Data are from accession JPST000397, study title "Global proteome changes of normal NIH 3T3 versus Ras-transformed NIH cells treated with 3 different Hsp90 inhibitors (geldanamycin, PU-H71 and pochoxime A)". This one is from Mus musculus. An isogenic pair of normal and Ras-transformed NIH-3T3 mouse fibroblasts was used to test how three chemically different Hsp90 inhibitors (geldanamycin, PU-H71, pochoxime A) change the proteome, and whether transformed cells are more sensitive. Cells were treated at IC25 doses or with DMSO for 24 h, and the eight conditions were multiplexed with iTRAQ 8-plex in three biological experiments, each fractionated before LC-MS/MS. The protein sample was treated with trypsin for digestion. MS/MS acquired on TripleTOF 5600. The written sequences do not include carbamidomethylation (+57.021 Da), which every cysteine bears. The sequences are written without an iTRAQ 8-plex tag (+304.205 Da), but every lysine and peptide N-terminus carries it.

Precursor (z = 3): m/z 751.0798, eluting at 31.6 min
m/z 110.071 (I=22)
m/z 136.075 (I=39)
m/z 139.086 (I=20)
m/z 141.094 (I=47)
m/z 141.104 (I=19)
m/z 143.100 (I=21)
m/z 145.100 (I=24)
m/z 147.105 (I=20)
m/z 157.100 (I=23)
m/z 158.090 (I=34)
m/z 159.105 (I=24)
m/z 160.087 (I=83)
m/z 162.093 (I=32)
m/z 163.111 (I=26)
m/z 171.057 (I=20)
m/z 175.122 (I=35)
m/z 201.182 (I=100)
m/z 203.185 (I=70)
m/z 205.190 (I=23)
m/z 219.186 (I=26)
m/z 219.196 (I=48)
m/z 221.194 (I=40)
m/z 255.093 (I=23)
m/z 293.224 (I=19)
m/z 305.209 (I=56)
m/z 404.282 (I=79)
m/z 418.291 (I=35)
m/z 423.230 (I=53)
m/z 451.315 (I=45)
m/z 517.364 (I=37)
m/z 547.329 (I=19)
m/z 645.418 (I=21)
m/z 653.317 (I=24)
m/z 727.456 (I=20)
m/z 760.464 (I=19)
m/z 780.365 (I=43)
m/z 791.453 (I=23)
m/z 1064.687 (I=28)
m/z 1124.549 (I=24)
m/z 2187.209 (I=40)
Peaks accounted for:
| m/z | ion |
|---|---|
| 158.09 | y1-NH3 |
| 175.12 | y1 |
| 404.28 | b1 |
| 423.23 | y3 |
| 517.36 | b2 |
| 780.37 | y7 |
| 791.45 | b8-H2O²⁺ |
| 1064.69 | b4 |
Best match: VIKDFM(+15.99)IQGGDFTR
Estimated probability: 0.90
Elemental formula: C87[13C]14H163N25[15N]2O28S; Theoretical neutral mass: 2250.2292 Da; Matched intensity: 24%; Bond coverage: 6 of 13; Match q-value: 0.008; Protein: Peptidyl-prolyl cis-trans isomerase B (Ppib, P24369); Protein positions: 96-109; Species: Mus musculus; Observed mass: 2250.218 Da; Residues whose order the peaks leave open: K3-D4, F5-I7, Q8-D11, F12-T13